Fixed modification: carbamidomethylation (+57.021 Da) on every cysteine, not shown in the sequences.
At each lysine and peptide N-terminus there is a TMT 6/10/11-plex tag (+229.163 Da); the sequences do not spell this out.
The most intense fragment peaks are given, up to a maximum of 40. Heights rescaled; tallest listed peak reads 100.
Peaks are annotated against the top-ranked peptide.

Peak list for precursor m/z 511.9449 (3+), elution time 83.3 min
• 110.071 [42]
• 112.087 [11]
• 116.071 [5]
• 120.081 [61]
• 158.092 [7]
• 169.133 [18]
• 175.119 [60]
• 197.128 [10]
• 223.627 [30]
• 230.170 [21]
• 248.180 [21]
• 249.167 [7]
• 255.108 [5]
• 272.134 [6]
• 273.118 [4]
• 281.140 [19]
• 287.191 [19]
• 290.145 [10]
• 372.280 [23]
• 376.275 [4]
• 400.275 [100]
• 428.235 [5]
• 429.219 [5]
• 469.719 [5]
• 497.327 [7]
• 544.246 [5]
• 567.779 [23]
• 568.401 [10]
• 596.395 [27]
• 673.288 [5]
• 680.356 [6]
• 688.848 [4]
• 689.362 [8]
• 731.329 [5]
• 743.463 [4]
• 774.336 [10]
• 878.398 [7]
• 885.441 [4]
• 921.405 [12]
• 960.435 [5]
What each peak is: y1+ +R (175.119); y2+ +D (290.145); y3++ +R (223.627); y4++ +D (281.140); y7++ +FTE (469.719); y9++ +PV (567.779); b1+ +G (287.191); b2+ +I (400.275); b3+ +P (497.327); b4+ +V (596.395); b5+ +F (743.463); b10++ (680.356); y1-NH3+ (158.092); y2-H2O+ (272.134); y2-NH3+ (273.118); y3-H2O+ (428.235); y3-NH3+ (429.219); y4-NH3+ (544.246); y5-NH3+ (673.288); y6-NH3+ (774.336); y7-NH3+ (921.405); a2+ (372.280); a4+ (568.401); int PV-CO (169.133); int PV (197.128); imm. R-NH3 (112.087); imm. F (120.081); intact tag (230.170)
Potential peptides: {"GIPVFTEDRDR": "99%"}
PTMs: only the fixed ones
Mass error: -1.4 ppm
Matched intensity: 82%
Bonds covered: 9 of 10
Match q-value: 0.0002
Protein match: Plexin-A4 (Plxna4, Q80UG2)
Residues: 420-430
Measured neutral mass: 1532.813 Da
Order taken from the database: T6-E7

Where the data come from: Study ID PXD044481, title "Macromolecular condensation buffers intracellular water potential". Organism of origin: Mus musculus. Lysis in urea, Lys-C/trypsin digestion, TMT10plex labelling, pooled, basic pH reverse-phase fractionation into 18 fractions, nanoLC-MS/MS on Q Exactive Plus, data-dependent acquisition. Conditions of this sample: material: primary lung fibroblasts; tmt channels: control, hypoosmotic, hyperosmotic, low temperature, high temperature (duplicates) mixed in one run. Enzyme used for proteolysis: trypsin. Fragmentation type: HCD.